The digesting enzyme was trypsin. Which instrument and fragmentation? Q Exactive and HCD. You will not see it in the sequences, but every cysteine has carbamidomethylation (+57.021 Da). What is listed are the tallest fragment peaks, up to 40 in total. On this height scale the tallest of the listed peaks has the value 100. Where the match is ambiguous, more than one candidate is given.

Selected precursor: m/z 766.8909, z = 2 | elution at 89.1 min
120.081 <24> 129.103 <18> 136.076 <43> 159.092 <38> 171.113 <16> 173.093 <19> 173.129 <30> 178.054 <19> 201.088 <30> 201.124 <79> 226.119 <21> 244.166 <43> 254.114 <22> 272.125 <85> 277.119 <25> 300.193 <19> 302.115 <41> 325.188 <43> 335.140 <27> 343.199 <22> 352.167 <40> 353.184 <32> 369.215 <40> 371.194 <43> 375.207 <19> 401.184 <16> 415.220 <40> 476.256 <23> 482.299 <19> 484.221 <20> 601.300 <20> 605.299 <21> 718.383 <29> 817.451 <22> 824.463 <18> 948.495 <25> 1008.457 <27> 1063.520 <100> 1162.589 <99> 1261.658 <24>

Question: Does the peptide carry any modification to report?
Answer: No, none to report.

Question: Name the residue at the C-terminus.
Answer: Lysine, K.

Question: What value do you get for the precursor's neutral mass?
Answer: 1531.767 Da, where the mass equals 2 times (m/z − 1.00728).

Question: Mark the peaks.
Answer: 244.166 y2, 375.207 y3, 476.256 y4, 605.299 y5, 718.383 y6, 817.451 y7, 948.495 y8, 1063.520 y9, 1162.589 y10, 1261.658 y11, 201.088 b2, 272.125 b3, 371.194 b4, 129.103 y1-H2O, 254.114 b3-H2O, 353.184 b4-H2O, 173.093 a2, 343.199 a4, 171.113 internal-AV

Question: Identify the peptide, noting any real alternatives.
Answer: EAAVVDMVLETMPK
Reliability: almost certain, 99%

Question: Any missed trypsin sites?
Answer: No missed sites.

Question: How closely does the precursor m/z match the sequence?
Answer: Referenced to the computed m/z of 766.8886, the error is +3.0 ppm.